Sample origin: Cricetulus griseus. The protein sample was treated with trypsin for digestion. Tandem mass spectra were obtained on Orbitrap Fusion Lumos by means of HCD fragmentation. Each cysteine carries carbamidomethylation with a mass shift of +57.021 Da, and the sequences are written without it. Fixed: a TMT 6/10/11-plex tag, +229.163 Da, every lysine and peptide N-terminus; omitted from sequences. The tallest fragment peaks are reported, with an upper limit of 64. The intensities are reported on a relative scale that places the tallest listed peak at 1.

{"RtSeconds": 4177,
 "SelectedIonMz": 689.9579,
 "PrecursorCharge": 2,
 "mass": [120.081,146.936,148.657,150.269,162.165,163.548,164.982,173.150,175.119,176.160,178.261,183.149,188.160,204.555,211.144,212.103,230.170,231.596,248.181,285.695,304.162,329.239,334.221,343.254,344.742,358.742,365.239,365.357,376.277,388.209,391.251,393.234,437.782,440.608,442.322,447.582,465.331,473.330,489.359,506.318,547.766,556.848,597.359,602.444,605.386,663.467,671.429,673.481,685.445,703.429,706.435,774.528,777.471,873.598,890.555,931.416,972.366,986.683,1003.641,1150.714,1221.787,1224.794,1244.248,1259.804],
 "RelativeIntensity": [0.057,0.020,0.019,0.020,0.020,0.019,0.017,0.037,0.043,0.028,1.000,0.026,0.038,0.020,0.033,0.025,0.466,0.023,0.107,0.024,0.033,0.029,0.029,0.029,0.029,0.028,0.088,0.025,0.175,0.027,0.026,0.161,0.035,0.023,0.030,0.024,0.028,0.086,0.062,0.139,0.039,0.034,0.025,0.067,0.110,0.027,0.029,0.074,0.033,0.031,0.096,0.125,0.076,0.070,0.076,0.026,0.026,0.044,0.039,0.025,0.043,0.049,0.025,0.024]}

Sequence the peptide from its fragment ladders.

A precursor at m/z 689.9579 with charge 2+ means a neutral mass of 1377.901 Da.

y series, C-terminal end first, starting from the mass of water plus a proton (19.018):
y1 376.277: +357.259 = K(+229.16)
y2 489.359: +113.082 = L/I
y3 602.444: +113.085 = L/I
y4 673.481: +71.037 = A
y5 774.528: +101.047 = T
y6 873.598: +99.070 = V
y7 986.683: +113.085 = L/I
Difference between MH+ and the last y ion: 392.23 = Y with the terminal +229.16

b series, N-terminal end first, starting from the mass of a proton (1.007):
b1 393.234: +392.227 = Y with the terminal +229.16
b2 506.318: +113.084 = L/I
b3 605.386: +99.068 = V
b4 706.435: +101.049 = T
b5 777.471: +71.036 = A
b6 890.555: +113.084 = L/I
b7 1003.641: +113.086 = L/I
Between the last b ion and the whole peptide (MH+ - H2O): 357.26 = K(+229.16)

For the matched peptide, YLVTALIK, the calculated mass is 1377.900 Da. Telling L from I takes more than these masses.

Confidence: 0.99
Interpreted peaks: {"intact tag": 230.170, "a1": 365.239, "y1": 376.277, "b1": 393.234, "y2": 489.359, "b2": 506.318, "y3": 602.444, "b3": 605.386, "y4": 673.481, "b4": 706.435, "y5": 774.528, "b5": 777.471, "y6": 873.598, "b6": 890.555, "y7": 986.683, "b7": 1003.641}